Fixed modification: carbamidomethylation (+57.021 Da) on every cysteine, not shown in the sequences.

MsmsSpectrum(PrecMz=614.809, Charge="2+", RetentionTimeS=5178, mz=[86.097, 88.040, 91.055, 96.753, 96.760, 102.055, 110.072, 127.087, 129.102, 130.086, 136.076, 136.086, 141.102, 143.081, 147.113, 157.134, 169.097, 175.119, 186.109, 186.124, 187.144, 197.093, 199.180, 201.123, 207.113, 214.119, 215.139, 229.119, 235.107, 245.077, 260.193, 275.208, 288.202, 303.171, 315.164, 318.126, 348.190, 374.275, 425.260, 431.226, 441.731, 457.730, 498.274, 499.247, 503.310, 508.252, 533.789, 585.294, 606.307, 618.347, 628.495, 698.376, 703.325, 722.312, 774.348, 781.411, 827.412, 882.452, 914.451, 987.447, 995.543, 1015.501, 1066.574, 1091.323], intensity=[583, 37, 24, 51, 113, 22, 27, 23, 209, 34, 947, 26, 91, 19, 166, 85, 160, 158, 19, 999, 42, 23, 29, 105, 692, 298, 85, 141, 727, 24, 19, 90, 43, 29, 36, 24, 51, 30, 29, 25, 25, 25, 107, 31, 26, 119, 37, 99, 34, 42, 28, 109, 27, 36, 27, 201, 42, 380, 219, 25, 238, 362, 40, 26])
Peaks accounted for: {"y1 +R": 175.119, "y2 +I": 288.202, "y3 +H": 425.260, "y4 +C": 585.294, "y5 +L": 698.376, "y6 +E": 827.412, "y7 +S": 914.451, "y7^2": 457.730, "y8 +T": 1015.501, "y8^2": 508.252, "b2 +NV": 214.119, "b3 +T": 315.164, "y8-H2O^2": 499.247, "b2-NH3": 197.093, "a2": 186.124, "L/I immonium": 86.097, "E immonium": 102.055, "H immonium": 110.072}
Sequence: NVTSELCHIR [high, 99%]
Modified residues: only the fixed ones
Elemental formula: C50H85N17O17S
Intensity explained: 37%
Protein: Carbonic anhydrase (TRIADDRAFT_63940, B3RXW0)
Neutral mass: 1227.603 Da
Order not fixed by the main ion series: N1-V2
Another precursor seems to contribute: YALTYDEVKK, charge 2, m/z 615.33; its peaks: y1 147.113, b2 235.107, y2 275.208, b3 348.190, y3 374.275, y5 618.347, y6 781.411, y7 882.452, y8 995.543, y9 1066.574

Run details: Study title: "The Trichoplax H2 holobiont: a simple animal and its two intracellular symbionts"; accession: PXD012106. Species of origin: Trichoplax sp. H2. Sample conditions: material: whole animals. Peptides were produced with trypsin as the protease. How were the spectra acquired? On Q Exactive, using HCD.